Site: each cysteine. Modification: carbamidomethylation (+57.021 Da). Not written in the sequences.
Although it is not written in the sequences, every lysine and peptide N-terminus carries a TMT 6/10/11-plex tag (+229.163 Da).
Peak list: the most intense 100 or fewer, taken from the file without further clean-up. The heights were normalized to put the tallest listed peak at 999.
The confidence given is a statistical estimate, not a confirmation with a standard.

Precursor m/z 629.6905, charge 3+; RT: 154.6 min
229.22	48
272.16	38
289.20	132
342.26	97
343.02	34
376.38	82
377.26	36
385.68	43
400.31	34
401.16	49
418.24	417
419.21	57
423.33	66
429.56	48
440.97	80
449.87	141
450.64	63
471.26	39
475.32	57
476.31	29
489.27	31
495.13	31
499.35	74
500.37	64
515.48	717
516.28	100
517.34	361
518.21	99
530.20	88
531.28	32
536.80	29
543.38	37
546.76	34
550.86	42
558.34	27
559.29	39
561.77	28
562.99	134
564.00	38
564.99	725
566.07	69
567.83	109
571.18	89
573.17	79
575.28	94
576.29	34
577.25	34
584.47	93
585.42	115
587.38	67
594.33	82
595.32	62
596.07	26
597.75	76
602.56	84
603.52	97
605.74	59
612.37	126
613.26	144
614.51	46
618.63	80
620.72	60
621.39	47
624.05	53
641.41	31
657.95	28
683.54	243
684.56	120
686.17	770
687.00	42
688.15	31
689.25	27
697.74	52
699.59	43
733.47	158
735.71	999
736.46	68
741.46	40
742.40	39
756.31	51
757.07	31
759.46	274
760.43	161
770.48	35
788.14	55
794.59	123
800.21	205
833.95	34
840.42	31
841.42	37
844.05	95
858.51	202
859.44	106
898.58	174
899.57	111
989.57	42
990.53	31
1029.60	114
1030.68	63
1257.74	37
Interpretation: IQIVSQMVELVENR
How sure: confident
Error: -0.1 ppm
Matched intensity: 63%
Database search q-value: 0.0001
Source protein: Inhibitor of growth protein 1 (ING1, Q9UK53)
Protein's organism: Homo sapiens
Precursor neutral mass: 1886.050 Da
Annotation: 289.20 = y2 | 418.24 = y3 | 517.34 = y4 | 759.46 = y6 | 858.51 = y7 | 989.57 = y8 | 559.29 = y9^2 | 471.26 = b2 | 584.47 = b3 | 683.54 = b4 | 342.26 = b4^2 | 770.48 = b5 | 898.58 = b6 | 449.87 = b6^2 | 1029.60 = b7 | 515.48 = b7^2 | 564.99 = b8^2 | 1257.74 = b9 | 686.17 = b10^2 | 735.71 = b11^2 | 800.21 = b12^2 | 272.16 = y2-NH3 | 612.37 = y5-H2O | 741.46 = y6-H2O | 419.21 = y3 iso1 | 518.21 = y4 iso1 | 684.56 = b4 iso1 | 760.43 = y6 iso1 | 859.44 = y7 iso1 | 899.57 = b6 iso1 | 990.53 = y8 iso1 | 1030.68 = b7 iso1

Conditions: The material is from Homo sapiens. Recorded for this sample: fraction: 5. The protease here was trypsin. Precursors were fragmented using CID; instrument: Orbitrap Fusion Lumos. Low-resolution MS/MS; allow 0.5 m/z on fragment masses.